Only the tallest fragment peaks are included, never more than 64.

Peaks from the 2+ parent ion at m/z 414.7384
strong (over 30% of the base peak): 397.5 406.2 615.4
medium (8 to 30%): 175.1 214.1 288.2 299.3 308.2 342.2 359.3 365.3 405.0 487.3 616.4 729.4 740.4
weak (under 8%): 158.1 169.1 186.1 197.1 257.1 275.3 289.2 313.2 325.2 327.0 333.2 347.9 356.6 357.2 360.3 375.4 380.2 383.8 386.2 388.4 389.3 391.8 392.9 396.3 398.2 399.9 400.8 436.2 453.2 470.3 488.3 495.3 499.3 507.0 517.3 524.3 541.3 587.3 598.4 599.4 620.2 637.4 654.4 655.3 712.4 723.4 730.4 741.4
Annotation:
* 406.2 = precursor-H2O^2+
* 615.4 = y5
* 487.3 = y4
* 365.3 = y6^2+
* 214.1 = b2
* 359.3 = y3
* 616.4 = y5 iso1
* 288.2 = y2
* 308.2 = y5^2+
* 175.1 = y1
* 729.4 = y6
* 342.2 = b3
* 637.4 = b6-NH3
* 654.4 = b6
* 598.4 = y5-NH3
* 186.1 = a2
* 541.3 = b5
* 197.1 = b2-NH3
* 524.3 = b5-NH3
* 488.3 = y4 iso1
* 453.2 = b4-NH3
* 599.4 = y5-NH3 iso1
* 712.4 = y6-NH3
* 325.2 = b3-NH3
* 730.4 = y6 iso1
* 360.3 = y3 iso1
* 655.3 = b6 iso1
Top candidate: VNQQALR (prob. 99%)
Modified residues: none
Elemental formula: C34H61N13O11
Calculated mass: 827.4613 Da
Error: +1.1 ppm
Protein: Glutamine synthetase (SAMN02745229_04102, A0A1M6GJZ8)
Residues: 170-176
Species: Butyrivibrio fibrisolvens

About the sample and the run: Enzyme used for proteolysis: trypsin. How were the ions fragmented? By CID. Expect fragment mass errors of up to 0.5 m/z.